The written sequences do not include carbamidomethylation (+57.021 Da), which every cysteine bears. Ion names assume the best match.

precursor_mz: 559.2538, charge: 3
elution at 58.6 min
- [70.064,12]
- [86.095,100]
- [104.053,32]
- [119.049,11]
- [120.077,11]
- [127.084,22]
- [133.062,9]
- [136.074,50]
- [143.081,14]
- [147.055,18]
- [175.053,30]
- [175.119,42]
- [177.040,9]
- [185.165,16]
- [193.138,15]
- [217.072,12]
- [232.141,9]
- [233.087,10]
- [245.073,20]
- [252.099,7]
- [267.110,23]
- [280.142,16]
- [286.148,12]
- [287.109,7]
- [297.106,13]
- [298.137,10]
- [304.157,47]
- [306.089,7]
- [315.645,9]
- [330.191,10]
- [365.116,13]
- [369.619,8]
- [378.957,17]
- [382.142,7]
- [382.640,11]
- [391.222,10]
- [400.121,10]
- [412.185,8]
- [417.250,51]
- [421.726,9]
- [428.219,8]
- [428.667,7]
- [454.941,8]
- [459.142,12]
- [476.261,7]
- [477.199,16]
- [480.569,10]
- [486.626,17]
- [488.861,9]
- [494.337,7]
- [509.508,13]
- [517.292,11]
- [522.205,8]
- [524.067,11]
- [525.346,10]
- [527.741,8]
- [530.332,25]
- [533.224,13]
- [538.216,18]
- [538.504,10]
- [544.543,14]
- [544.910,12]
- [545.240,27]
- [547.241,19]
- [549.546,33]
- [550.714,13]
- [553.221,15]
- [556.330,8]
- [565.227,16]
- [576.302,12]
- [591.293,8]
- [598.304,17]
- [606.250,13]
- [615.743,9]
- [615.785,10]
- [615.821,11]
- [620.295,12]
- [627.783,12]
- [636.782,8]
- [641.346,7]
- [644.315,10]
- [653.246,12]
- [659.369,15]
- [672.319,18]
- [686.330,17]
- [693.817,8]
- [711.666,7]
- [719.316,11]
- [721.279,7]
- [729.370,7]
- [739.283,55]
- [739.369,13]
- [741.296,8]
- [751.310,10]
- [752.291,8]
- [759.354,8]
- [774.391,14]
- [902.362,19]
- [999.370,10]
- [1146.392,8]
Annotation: imm. L/I 86.095, b6+ 739.283, y3+ 417.250, imm. Y 136.074, y2+ 304.157, y1+ 175.119, y4+ 530.332, b2+ 267.110, b7+ 902.362, y5+ 659.369, y6+ 774.391, b5-H2O+ 606.250, y2-H2O+ 286.148, b12++ 751.310, y5++ 330.191, b8-H2O+ 999.370, b3+ 382.142, b6-H2O+ 721.279
Suggested sequence: EHDIEDYDELIER - very strong, 99%
Chemical formula: C71H106N18O29; Precursor mass error: +1.3 ppm; Matched intensity: 34%; Cleavages seen: 9 of 12; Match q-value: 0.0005; Organism: Haloferax mediterranei; Observed mass: 1674.740 Da

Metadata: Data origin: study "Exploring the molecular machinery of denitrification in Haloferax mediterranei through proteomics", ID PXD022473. The analysed material came from Haloferax mediterranei ATCC 33500. Experimental condition: strain: R-4 (ATCC 33500); material: membrane fraction (detergent micelles); genotype: wild type; treatment: anaerobic with 50 mM nitrate (denitrifying); time: 6 days anaerobic incubation; medium: 20% salt water with 0.5% yeast extract; extract: Triton X-100 solubilised membrane proteins; method: reversed-phase peptide LC, positive ESI QTOF, Auto MS/MS. The peptides come from proteins digested with trypsin. The peptide ions were fragmented by CID.